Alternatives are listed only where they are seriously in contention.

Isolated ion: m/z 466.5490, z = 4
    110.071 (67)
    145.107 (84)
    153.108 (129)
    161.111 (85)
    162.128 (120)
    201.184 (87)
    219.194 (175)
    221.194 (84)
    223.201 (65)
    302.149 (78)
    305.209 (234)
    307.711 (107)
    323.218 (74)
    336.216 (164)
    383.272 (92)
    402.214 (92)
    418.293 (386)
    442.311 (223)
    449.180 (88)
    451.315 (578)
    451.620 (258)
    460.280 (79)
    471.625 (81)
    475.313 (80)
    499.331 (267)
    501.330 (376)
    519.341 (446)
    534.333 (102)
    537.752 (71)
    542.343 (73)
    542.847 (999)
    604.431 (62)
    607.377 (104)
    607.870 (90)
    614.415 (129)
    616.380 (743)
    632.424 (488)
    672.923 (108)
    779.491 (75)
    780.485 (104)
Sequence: [iTRAQ8plex]-LTLFSNK[iTRAQ8plex]K[iTRAQ8plex]
ID confidence: very strong, 99%
Modifications: an iTRAQ 8-plex tag on the N-terminus, an iTRAQ 8-plex tag on K7 and an iTRAQ 8-plex tag on K8 | Calculated monoisotopic mass: 1862.1757 Da | Matched intensity: 70% | Backbone bonds with an ion: 7 of 7 | Neutral mass: 1862.167 Da
Assignments:
305.209,tag ion
418.293,b(1)
442.311,y(2) 2+
451.315,y(1)
499.331,y(3) 2+
501.330,b(2)-H2O
519.341,b(2)
534.333,y(4)-NH3 2+
542.847,y(4) 2+
604.431,a(3)
607.377,y(5)-H2O 2+
607.870,y(5)-NH3 2+
614.415,b(3)-H2O
616.380,y(5) 2+
632.424,b(3)
672.923,y(6) 2+
779.491,b(4)

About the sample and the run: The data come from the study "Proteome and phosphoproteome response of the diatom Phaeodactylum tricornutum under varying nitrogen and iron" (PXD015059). The analysed material came from Phaeodactylum tricornutum. Conditions of this sample: material: cells. Protease: trypsin. What were the spectra measured on? LTQ Orbitrap Velos.